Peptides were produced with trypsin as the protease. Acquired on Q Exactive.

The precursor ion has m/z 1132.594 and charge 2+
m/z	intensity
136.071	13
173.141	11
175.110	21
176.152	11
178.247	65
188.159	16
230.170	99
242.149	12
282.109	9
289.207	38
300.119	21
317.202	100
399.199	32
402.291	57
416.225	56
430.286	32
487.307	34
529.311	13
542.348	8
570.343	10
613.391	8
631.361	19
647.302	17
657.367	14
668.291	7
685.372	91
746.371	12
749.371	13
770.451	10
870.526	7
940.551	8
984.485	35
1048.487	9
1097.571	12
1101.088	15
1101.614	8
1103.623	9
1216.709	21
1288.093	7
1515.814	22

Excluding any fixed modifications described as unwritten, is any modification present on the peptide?
Modified: yes (a TMT 6/10/11-plex tag on the N-terminus and oxidation on M4).

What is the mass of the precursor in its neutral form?
Neutral mass: 2263.173 Da; formula: (m/z − 1.00728) × 2.

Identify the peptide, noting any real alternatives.
  [TMT6plex]-SIGM[Oxidation]DPSDIYAVIQIPGSR	0.99

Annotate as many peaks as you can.
| m/z | ion |
|---|---|
| 416.23 | y4 |
| 529.31 | y5 |
| 657.37 | y6 |
| 770.45 | y7 |
| 940.55 | y9 |
| 1103.62 | y10 |
| 1216.71 | y11 |
| 1515.81 | y14 |
| 317.20 | b1 |
| 430.29 | b2 |
| 487.31 | b3 |
| 749.37 | b5 |
| 1048.49 | b8 |
| 399.20 | y4-NH3 |
| 570.34 | b4-CH4SO |
| 685.37 | b5-CH4SO |
| 984.49 | b8-CH4SO |
| 1097.57 | b9-CH4SO |
| 289.21 | a1 |
| 402.29 | a2 |
| 242.15 | int(IQ) |
| 282.11 | int(DPS-H2O) |
| 300.12 | int(DPS) |
| 647.30 | int(PSDIYA) |
| 230.17 | cleaved tag |